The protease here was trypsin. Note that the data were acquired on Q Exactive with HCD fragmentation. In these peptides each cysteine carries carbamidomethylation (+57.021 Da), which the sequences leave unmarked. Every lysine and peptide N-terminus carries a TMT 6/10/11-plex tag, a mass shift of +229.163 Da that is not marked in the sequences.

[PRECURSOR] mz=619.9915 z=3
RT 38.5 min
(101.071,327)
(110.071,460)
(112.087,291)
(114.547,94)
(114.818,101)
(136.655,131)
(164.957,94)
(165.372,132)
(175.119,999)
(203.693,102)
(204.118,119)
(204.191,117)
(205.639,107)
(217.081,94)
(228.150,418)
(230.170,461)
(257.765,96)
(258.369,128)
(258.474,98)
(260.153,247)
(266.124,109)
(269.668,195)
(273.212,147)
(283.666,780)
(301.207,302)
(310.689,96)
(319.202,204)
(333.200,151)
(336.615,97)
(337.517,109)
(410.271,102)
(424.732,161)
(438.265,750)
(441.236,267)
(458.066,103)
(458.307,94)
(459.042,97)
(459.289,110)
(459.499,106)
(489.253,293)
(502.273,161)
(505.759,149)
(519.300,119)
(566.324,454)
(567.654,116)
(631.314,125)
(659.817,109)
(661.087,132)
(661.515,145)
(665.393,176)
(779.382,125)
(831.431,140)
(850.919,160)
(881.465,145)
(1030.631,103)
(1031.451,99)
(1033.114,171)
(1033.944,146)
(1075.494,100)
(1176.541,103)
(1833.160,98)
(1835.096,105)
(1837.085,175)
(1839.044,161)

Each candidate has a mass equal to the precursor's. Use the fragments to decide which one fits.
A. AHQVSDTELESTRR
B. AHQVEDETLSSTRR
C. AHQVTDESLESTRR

Result: C, AHQVTDESLESTRR. The b and y ions that match come to 10 for A, 10 for B and 15 for C.

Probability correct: 0.99
Interpreted peaks: 101.071 (imm Q), 110.071 (imm H), 112.087 (imm R-NH3), 175.119 (y1), 217.081 (int TD), 230.170 (intact tag), 260.153 (y4 2+), 266.124 (int HQ), 273.212 (a1), 283.666 (b3 2+), 301.207 (b1), 333.200 (b4 2+), 410.271 (a2), 424.732 (y7 2+), 438.265 (b2), 441.236 (b6 2+), 489.253 (y8 2+), 502.273 (y4-NH3), 505.759 (b7 2+), 519.300 (y4), 566.324 (b3), 631.314 (y5-NH3), 665.393 (b4), 779.382 (y13 2+), 831.431 (y7-NH3), 881.465 (b6), 1075.494 (y9-NH3), 1176.541 (y10-NH3)